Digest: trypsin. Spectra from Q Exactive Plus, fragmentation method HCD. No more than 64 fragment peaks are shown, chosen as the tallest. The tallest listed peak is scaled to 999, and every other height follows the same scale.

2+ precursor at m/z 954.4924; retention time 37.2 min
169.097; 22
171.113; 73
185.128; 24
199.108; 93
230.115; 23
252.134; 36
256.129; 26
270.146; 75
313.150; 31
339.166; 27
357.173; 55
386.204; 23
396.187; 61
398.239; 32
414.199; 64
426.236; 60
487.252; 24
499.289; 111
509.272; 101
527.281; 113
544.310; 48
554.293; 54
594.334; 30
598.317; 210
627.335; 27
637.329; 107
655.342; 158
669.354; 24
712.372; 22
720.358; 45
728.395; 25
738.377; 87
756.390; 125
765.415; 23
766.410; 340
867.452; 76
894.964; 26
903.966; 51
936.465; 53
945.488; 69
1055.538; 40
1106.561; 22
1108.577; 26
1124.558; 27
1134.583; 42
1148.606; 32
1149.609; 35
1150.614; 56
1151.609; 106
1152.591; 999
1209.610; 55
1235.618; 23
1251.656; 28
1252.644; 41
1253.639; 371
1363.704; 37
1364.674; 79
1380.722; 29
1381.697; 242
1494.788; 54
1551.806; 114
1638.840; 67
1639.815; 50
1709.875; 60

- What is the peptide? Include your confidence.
  TPASGLQTPTSTPAPGSATR[+10.0083]
Reliability: 0.99

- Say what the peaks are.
  y1 = 185.13, y6 = 598.32, y7 = 669.35, y8 = 766.41, y9 = 867.45, y11 = 1055.54, y12 = 1152.59, y13 = 1253.64, y14 = 1381.70, y15 = 1494.79, y16 = 1551.81, y17 = 1638.84, y18 = 1709.88, y19²⁺ = 903.97, b2 = 199.11, b3 = 270.15, b5 = 414.20, b6 = 527.28, b7 = 655.34, b8 = 756.39, y4-H2O = 426.24, y12-H2O = 1134.58, y13-H2O = 1235.62, y14-NH3 = 1364.67, y19-H2O²⁺ = 894.96, b3-H2O = 252.13, b4-H2O = 339.17, b5-H2O = 396.19, b6-H2O = 509.27, b7-H2O = 637.33, b8-H2O = 738.38, b12-H2O = 1124.56, a2 = 171.11, a5 = 386.20, a6 = 499.29, a8 = 728.40, p-H2O²⁺ = 945.49, internal PA = 169.10, internal QT = 230.12, internal PAS = 256.13, internal PASG = 313.15, internal PASGLQ = 554.29

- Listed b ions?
  b2, b3, b5, b6, b7 and b8.

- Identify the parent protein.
  Splicing factor ESS-2 homolog (ESS2, Q96DF8), residues 430 to 449.

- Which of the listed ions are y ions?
  y1, y6, y7, y8, y9, y11, y12, y13, y14, y15, y16, y17, y18 and y19.

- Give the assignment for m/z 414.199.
  m/z 414.199: b5, the first 5 residues (TPASG), charge 1+.